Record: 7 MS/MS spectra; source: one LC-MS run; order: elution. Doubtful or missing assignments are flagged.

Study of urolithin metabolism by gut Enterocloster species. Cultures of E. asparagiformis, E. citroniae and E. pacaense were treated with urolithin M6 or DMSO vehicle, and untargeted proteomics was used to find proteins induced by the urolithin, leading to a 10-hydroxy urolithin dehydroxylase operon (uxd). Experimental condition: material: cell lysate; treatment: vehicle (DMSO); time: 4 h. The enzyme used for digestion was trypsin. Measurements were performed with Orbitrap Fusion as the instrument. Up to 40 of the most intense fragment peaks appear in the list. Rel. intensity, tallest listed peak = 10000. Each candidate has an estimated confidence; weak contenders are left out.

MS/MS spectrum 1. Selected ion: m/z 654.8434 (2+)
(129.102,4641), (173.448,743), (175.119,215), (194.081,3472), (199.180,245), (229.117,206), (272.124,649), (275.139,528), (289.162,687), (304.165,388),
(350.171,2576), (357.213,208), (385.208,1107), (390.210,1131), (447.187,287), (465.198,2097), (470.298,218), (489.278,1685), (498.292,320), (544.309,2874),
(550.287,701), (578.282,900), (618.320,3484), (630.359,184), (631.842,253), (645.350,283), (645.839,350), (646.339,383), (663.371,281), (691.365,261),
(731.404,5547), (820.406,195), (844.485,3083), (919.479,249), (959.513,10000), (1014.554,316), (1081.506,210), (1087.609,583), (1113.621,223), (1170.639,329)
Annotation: none made
Candidate sequences: no reliable match

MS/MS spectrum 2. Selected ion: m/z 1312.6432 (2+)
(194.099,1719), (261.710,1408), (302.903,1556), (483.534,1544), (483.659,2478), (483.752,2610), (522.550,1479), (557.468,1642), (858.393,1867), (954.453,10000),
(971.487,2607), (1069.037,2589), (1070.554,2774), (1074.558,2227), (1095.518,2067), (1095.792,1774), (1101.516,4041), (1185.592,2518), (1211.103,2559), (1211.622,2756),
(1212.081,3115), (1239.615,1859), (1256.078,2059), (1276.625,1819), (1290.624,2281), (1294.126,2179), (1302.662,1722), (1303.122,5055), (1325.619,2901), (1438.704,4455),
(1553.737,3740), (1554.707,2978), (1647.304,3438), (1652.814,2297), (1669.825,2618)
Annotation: b(8) = 858.39, y(8) = 954.45, b(9) = 971.49, b(10) = 1070.55, y(9) = 1101.52, b(11) = 1185.59, y(21)++ = 1211.10, precursor-H2O++ = 1303.12, y(11) = 1325.62, y(12) = 1438.70, y(13) = 1553.74, y(14) = 1652.81, b(15) = 1669.83
Candidate sequences: {"TTHSNFGLLVDLSHFPTTYETSR with an M+1 precursor": 0.90}
Monoisotopic mass: 2622.2714 Da
Explained intensity: 50%
Protein match: Sugar phosphate isomerase/epimerase (ABID13_002833, A0A3E2VS48)

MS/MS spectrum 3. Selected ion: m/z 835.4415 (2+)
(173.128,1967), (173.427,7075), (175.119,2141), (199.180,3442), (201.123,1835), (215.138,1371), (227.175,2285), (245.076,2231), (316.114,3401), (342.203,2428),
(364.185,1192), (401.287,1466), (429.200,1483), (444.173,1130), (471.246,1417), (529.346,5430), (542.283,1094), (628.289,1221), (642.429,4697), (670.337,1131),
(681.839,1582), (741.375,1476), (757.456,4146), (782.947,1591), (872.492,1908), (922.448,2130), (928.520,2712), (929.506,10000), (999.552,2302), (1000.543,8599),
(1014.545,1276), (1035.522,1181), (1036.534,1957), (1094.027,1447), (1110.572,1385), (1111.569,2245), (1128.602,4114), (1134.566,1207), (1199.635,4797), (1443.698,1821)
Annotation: y(1) = 175.12, a(2) = 199.18, b(2) = 227.18, internal-DE = 245.08, internal-DEA = 316.11, b(3) = 342.20, y(3) = 401.29, internal-LDEA = 429.20, internal-DEAQ = 444.17, b(4) = 471.25, y(5) = 529.35, b(5) = 542.28, y(6) = 642.43, b(6) = 670.34, b(7) = 741.38, y(7) = 757.46, y(8) = 872.49, y(9) = 929.51, y(10) = 1000.54, y(11)-NH3 = 1111.57, y(11) = 1128.60, y(12) = 1199.64, y(14) = 1443.70
Candidate sequences: {"LLDEAQAGDN[Deamidated]IGALLR": 0.99}
Monoisotopic mass: 1668.8683 Da
Mass error: +0.1 ppm
Explained intensity: 69%

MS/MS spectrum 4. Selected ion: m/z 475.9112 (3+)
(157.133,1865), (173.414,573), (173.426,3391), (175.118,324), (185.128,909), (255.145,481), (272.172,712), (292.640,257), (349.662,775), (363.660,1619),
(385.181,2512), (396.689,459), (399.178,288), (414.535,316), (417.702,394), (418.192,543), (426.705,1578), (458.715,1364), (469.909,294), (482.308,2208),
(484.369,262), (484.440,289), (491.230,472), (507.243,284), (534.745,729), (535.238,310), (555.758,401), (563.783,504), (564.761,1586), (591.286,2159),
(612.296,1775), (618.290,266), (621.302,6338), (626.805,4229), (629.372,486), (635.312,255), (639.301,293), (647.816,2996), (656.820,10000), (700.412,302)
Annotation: a(2) = 157.13, y(1) = 175.12, b(2) = 185.13, y(2)-NH3 = 255.15, y(2) = 272.17, y(10)+++ = 414.54, precursor-H2O+++ = 469.91, y(4) = 482.31, y(8)++ = 491.23, y(9)-H2O++ = 555.76, y(9)++ = 564.76, y(10)-H2O++ = 612.30, y(10)++ = 621.30, y(5) = 629.37, y(11)-H2O++ = 647.82, y(11)++ = 656.82, y(6) = 700.41
Candidate sequences: {"LALFENAFPIPR with a calcium ion in place of two protons (+37.947 Da); the site is not settled": 0.90}

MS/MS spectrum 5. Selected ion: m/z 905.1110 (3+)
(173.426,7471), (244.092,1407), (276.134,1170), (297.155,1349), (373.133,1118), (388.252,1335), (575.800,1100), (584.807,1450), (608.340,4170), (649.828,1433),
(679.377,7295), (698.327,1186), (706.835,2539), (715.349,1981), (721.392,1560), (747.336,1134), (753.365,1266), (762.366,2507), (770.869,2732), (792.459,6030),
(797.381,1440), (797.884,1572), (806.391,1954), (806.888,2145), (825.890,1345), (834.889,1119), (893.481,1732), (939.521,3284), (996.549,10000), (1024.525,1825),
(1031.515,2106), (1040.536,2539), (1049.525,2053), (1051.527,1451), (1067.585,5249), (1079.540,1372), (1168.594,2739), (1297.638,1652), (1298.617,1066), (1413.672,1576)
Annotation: internal-AGF = 276.13, internal-QED = 373.13, y(4) = 388.25, y(6) = 608.34, y(7) = 679.38, y(8) = 792.46, y(9) = 939.52, y(10) = 996.55, y(11) = 1067.59, y(24)-H2O++ = 1297.64
Candidate sequences: {"TN[Deamidated]DNVMPILFQEDQAGFLAGYAAVK": 0.40, "TNDN[Deamidated]VMPILFQEDQAGFLAGYAAVK": 0.35, "TNDNVMPILFQ[Deamidated]EDQAGFLAGYAAVK": 0.10, "TNDNVMPILFQEDQ[Deamidated]AGFLAGYAAVK": 0.05}
Protein match: Basic membrane protein (CLOSTASPAR_02730, C0D0E4)

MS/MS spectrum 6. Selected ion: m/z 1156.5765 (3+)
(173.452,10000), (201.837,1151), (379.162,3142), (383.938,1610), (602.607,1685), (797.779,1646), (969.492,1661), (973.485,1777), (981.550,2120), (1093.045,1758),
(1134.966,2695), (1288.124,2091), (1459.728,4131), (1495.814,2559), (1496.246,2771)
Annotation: b(3) = 379.16, y(9) = 981.55, y(23)++ = 1288.12, y(26)++ = 1459.73
Candidate sequences: {"NTYVAPFVNAEEAEYLVIEDAFPNGRPALEK with an M+1 precursor": 0.60}

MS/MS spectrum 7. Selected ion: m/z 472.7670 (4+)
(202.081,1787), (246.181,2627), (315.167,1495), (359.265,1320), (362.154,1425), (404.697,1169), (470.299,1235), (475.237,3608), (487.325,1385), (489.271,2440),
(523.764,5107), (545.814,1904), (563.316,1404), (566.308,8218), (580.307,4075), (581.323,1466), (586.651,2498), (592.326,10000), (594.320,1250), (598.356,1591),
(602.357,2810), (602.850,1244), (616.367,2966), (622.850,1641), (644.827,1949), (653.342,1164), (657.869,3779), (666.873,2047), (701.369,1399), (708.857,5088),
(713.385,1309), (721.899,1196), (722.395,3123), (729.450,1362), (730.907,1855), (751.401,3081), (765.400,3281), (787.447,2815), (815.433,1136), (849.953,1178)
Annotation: none made
Candidate sequences: unassigned